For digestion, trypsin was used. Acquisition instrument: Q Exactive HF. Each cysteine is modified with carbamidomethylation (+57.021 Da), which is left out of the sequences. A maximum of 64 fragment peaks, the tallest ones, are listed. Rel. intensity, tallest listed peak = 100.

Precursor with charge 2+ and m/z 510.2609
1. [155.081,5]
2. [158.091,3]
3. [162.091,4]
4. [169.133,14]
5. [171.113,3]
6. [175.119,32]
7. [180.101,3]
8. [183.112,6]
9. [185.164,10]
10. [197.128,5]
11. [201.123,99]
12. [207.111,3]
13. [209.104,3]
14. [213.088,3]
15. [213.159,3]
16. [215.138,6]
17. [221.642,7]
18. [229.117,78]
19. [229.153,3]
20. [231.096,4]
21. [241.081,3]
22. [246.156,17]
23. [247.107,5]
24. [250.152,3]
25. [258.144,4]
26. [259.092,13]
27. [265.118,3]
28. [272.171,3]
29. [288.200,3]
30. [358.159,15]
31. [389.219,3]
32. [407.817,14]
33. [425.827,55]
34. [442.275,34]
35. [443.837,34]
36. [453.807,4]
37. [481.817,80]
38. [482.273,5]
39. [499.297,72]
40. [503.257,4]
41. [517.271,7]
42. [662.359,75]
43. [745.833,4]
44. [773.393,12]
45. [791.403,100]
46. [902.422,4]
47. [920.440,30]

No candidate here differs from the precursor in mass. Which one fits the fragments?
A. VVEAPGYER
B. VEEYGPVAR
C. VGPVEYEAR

B
Count of matched b and y ions: 2 for A, 11 for B and 3 for C.

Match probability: 0.99
What each peak is: 791.403 [y7] | 201.123 [a2] | 229.117 [b2] | 662.359 [y6] | 499.297 [y5] | 442.275 [y4] | 175.119 [y1] | 920.440 [y8] | 246.156 [y2] | 358.159 [b3] | 169.133 [internal-PV-CO] | 259.092 [internal-EE] | 773.393 [y7-H2O] | 221.642 [y4++] | 197.128 [internal-PV] | 482.273 [y5-NH3] | 155.081 [internal-GP] | 231.096 [internal-EE-CO] | 171.113 [internal-VA] | 241.081 [internal-EE-H2O] | 250.152 [y5++] | 158.091 [y1-NH3]